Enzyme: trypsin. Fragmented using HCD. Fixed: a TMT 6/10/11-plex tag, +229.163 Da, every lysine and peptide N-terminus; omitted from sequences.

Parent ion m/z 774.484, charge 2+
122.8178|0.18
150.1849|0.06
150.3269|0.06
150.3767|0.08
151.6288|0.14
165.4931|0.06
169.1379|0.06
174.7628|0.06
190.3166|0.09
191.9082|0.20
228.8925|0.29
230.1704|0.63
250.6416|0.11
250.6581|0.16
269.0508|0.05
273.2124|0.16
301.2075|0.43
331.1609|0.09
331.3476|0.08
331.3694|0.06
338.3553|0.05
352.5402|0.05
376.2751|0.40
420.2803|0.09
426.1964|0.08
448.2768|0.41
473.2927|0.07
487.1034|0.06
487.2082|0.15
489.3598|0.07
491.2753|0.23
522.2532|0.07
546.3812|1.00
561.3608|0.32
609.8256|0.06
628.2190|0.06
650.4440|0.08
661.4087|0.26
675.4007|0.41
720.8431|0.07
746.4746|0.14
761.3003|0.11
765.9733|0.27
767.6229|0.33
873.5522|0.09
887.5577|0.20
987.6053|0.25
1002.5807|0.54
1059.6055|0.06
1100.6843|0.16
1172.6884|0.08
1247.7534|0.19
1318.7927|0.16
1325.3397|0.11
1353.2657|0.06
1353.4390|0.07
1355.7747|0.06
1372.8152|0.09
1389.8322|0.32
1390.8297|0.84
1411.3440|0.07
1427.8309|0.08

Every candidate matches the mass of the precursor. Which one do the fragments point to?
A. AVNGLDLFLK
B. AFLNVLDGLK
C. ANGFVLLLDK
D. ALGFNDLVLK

Chosen: B (AFLNVLDGLK). Matching the b and y ions to the spectrum gives 6 for A, 16 for B, 4 for C and 6 for D.

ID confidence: very high
Identified fragments: 230.1704 (cleaved tag) | 273.2124 (a1) | 301.2075 (b1) | 376.2751 (y1) | 420.2803 (a2) | 448.2768 (b2) | 489.3598 (y2) | 546.3812 (y3) | 561.3608 (b3) | 661.4087 (y4) | 675.4007 (b4) | 765.9733 (precursor-NH3^2) | 873.5522 (y6) | 887.5577 (b6) | 987.6053 (y7) | 1002.5807 (b7) | 1059.6055 (b8) | 1100.6843 (y8) | 1172.6884 (b9) | 1247.7534 (y9)